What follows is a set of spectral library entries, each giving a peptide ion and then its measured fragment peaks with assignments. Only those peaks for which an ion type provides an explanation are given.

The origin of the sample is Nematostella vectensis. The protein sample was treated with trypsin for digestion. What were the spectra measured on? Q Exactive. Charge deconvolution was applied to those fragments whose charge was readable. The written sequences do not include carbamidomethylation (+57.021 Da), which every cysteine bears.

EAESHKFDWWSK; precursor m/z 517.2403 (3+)
(129.10,999) y1-18
(159.09,693) Imm-W
(120.08,503) Imm-F
(147.11,458) y1
(130.09,401) y1-17
(234.14,394) y2
(1220.58,353) y9
(110.07,320) Imm-H
(1133.55,305) y8
(183.08,267) b2-18
(926.40,265) b8-18
(996.49,260) y7
(606.30,230) y4
(173.09,227) a2
(868.40,226) y6
(420.23,200) y3
(721.34,188) y5
(1331.63,154) y10-18
(1349.63,152) y10
Estimated confidence: 99%